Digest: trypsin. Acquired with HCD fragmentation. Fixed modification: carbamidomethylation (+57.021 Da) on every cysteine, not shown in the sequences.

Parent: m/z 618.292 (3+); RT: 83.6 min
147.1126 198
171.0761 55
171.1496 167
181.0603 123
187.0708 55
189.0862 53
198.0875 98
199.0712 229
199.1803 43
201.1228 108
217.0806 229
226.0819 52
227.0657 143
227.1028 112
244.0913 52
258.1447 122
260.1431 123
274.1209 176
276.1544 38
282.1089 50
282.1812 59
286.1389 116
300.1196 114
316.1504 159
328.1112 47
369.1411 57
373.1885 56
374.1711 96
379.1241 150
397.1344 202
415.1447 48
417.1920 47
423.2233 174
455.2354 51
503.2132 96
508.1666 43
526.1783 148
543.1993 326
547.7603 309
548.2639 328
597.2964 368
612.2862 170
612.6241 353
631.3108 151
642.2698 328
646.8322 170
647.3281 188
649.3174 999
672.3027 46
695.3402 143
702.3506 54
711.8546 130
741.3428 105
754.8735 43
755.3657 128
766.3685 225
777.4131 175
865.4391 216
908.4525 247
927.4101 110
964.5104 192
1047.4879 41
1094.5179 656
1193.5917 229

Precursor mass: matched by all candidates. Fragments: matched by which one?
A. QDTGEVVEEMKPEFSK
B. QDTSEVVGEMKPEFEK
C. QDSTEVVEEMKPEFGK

B - QDTSEVVGEMKPEFEK.

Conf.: 99%
What each peak is:
- y1+, 147.11
- y2+, 276.15
- y3+, 423.22
- y5+, 649.32
- y6+, 777.41
- y7+, 908.45
- y9+, 1094.52
- y9++, 547.76
- y10+, 1193.59
- y10++, 597.30
- y11++, 646.83
- y13++, 754.87
- b2+, 244.09
- y2-H2O+, 258.14
- y5-H2O+, 631.31
- y12-H2O++, 702.35
- b2-H2O+, 226.08
- b2-NH3+, 227.07
- b3-NH3+, 328.11
- b4-NH3+, 415.14
- b5-H2O+, 543.20
- b6-H2O+, 642.27
- b7-H2O+, 741.34
- b9-H2O+, 927.41
- precursor-H2O+++, 612.29
- internal-TS-H2O, 171.08
- internal-GE, 187.07
- internal-TS, 189.09
- internal-DT-H2O, 199.07
- internal-DT, 217.08
- internal-PE, 227.10
- internal-MK, 260.14
- internal-VGE, 286.14
- internal-SEV, 316.15
- internal-PEF, 374.17
- internal-PEFE, 503.21
- y9++ isotope, 548.26
- precursor-H2O+++ isotope, 612.62
- y11++ isotope, 647.33